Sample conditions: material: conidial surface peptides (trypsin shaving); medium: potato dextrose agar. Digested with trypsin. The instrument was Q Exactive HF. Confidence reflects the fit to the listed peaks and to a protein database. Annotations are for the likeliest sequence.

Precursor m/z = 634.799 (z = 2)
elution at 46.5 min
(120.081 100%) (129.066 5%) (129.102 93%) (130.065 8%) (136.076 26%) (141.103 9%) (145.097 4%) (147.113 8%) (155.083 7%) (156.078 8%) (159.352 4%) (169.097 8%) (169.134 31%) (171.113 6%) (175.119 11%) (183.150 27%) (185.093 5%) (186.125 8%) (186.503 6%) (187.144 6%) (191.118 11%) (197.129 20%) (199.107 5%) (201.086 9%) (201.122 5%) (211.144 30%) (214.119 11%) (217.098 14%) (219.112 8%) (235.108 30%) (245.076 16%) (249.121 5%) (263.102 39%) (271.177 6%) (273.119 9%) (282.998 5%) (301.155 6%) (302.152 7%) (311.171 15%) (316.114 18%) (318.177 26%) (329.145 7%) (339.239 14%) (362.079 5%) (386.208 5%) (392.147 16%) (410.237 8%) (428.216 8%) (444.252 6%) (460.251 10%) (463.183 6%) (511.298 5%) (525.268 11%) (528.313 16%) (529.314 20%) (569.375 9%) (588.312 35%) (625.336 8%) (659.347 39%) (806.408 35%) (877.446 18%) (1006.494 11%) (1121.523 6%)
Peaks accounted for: [(460.251, "y4"), (588.312, "y6"), (659.347, "y7"), (806.408, "y8"), (877.446, "y9"), (1006.494, "y10"), (1121.523, "y11"), (263.102, "b2"), (392.147, "b3"), (463.183, "b4"), (273.119, "y2-NH3"), (386.208, "y3-NH3"), (235.108, "a2"), (316.114, "int. DEA"), (120.081, "immonium F")]
Matches:
* FDEAFAGAGLRD, 99%
Calculated monoisotopic mass: 1267.5833 Da
Intensity explained: 39%
Stretches of unproven order: G7-A8, G9-D12